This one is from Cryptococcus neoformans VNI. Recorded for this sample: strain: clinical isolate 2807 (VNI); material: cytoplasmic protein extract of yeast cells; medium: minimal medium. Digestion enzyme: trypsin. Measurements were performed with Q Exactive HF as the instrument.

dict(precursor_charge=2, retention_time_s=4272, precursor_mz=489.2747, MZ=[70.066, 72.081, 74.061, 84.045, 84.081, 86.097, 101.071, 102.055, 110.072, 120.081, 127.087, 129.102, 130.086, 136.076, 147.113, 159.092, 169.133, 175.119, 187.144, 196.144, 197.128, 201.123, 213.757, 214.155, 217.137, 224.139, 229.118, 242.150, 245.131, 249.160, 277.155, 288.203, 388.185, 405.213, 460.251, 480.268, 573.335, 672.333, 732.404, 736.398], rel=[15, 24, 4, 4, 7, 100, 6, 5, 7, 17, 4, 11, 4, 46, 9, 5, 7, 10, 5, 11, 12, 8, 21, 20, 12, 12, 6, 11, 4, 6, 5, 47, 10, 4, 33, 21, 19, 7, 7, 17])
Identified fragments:
  175.119 y1
  288.203 y2
  460.251 y4
  573.335 y5
  736.398 y6
  242.150 b2
  405.213 b3
  224.139 b2-H2O
  388.185 b3-NH3
  672.333 b6-H2O
  101.071 a1
  214.155 a2
  480.268 p-H2O^2
  201.123 int(DL-CO)
  229.118 int(DL)
  249.160 int(LY-CO)
  277.155 int(LY)
  84.045 imm(Q-NH3)
  86.097 imm(L/I)
  136.076 imm(Y)
Possible identities:
1) QLYLGDLR - confident
Molecular formula: C44H72N12O13
Theoretical neutral mass: 976.5342 Da
Error: +0.7 ppm
Explained intensity: 67%
Bond coverage: 5 of 7
Source protein: Uncharacterized protein (CNAG_01751, J9VUN6)
Position in protein: 90-97
Organism: Cryptococcus neoformans
Order not fixed by the main ion series: Q1-L2, G5-D6